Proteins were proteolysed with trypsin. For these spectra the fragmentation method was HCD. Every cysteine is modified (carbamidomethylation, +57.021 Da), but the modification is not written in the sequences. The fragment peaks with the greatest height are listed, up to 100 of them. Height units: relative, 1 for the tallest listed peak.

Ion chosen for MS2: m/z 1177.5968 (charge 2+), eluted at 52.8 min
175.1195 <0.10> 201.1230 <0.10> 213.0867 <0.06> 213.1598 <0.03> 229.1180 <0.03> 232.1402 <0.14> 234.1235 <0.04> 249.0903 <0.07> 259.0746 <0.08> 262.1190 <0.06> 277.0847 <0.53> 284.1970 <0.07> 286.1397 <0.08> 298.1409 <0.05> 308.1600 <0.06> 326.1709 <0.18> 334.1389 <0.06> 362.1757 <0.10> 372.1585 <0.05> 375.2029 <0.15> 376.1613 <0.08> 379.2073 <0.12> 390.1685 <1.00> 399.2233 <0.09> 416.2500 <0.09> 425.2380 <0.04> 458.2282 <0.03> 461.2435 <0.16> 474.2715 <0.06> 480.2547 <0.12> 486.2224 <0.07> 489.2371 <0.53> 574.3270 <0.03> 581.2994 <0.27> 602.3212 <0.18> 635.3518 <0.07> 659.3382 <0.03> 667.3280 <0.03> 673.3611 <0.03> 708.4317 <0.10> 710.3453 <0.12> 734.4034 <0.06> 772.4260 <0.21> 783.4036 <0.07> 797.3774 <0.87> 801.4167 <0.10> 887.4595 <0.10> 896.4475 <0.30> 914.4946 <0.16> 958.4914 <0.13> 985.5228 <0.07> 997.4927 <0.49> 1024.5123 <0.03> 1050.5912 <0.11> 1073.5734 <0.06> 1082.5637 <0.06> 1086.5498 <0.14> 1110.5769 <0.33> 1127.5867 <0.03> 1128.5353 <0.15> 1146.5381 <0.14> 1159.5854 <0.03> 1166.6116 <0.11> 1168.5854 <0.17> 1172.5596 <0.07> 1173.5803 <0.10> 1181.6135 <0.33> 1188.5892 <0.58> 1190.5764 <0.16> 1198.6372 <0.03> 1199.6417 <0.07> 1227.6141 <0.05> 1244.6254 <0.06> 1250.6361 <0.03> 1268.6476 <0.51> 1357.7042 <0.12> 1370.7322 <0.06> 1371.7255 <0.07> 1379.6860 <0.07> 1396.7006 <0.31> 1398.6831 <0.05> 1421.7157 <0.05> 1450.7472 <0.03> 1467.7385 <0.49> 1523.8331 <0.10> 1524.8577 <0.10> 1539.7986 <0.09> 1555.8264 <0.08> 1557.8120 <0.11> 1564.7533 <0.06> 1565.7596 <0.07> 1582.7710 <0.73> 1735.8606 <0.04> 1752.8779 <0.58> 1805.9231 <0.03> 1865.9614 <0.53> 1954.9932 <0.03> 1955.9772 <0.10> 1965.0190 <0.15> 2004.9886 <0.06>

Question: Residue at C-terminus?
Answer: Arginine (R)

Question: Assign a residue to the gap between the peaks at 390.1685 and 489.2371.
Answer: The two peaks differ by 99.0686; this matches valine (V), residue mass 99.0684.

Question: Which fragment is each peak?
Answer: 175.12 y1 +R, 232.14 y2 +G, 379.21 y3 +F, 480.25 y4 +T, 581.30 y5 +T, 710.35 y6 +E, 797.38 y7 +S, 896.45 y8 +V, 997.49 y9 +T, 1110.58 y10 +L, 1181.61 y11 +A, 1268.65 y12 +S, 1396.70 y13 +Q, 1467.74 y14 +A, 1582.77 y15 +D, 1752.88 y16 +K(+42.01), 1865.96 y17 +L, 1965.02 y18 +V, 277.08 b2 +M(+15.99)E, 390.17 b3 +L, 489.24 b4 +V, 602.32 b5 +L, 772.43 b6 +K(+42.01), 887.46 b7 +D, 958.49 b8 +A, 1086.55 b9 +Q, 1173.58 b10 +S, 1244.63 b11 +A, 1357.70 b12 +L, 1557.81 b14 +TV, 1250.64 y12-H2O, 1379.69 y13-NH3, 1564.75 y15-H2O, 1735.86 y16-NH3, 213.09 b2-CH4SO, 259.07 b2-H2O, 326.17 b3-CH4SO, 372.16 b3-H2O, 425.24 b4-CH4SO, 708.43 b6-CH4SO, 1539.80 b14-H2O, 249.09 a2, 362.18 a3, 461.24 a4, 574.33 a5, 1168.59 precursor-H2O++, 201.12 internal TV, 213.16 internal LV, 284.20 internal LK(+42.01), 286.14 internal K(+42.01)D, 399.22 internal LK(+42.01)D, 1565.76 y15-H2O iso1

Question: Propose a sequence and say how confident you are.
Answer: M(+15.99)ELVLK(+42.01)DAQSALTVSETTFGR, very high, 99%

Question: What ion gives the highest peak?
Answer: m/z 390.1685, ion b3, the first 3 residues (MEL), charge 1+.

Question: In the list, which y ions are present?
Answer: y1, y2, y3, y4, y5, y6, y7, y8, y9, y10, y11, y12, y13, y14, y15, y16, y17 and y18.

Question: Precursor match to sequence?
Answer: The calculated m/z equals 1177.5990; accordingly, the error equals -1.9 ppm.

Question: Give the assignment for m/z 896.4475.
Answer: Assignment for m/z 896.4475: y8, i.e. the last 8 residues (VSETTFGR), charge 1+.